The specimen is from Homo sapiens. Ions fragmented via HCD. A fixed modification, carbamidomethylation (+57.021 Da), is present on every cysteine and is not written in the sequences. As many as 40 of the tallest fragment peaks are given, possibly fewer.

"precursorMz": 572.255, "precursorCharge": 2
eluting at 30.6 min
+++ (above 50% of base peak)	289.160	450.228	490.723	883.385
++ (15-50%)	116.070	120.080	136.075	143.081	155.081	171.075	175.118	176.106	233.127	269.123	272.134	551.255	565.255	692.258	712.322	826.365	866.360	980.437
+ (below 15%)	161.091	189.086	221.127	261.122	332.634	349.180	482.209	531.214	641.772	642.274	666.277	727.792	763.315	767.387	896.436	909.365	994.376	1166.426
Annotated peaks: 175.118 [y1 +R] | 349.180 [y3 +SS] | 450.228 [y4 +T] | 565.255 [y5 +D] | 712.322 [y6 +F] | 826.365 [y7 +N] | 883.385 [y8 +G] | 980.437 [y9 +P] | 490.723 [y9++] | 261.122 [b2 +YP] | 866.360 [y8-NH3] | 482.209 [y9-NH3++] | 233.127 [a2] | 155.081 [PG internal] | 161.091 [TS-CO internal] | 171.075 [TS-H2O internal] | 189.086 [TS internal] | 269.123 [PGN internal] | 531.214 [PGNFD internal] | 120.080 [immonium F] | 136.075 [immonium Y]
Best hit: YPGNFDTSSR, firm
Modified residues: none; Source protein: Fos-related antigen 2 (FOSL2, P15408); Taxon: Homo sapiens; Neutral mass: 1142.495 Da; Order taken from the database: none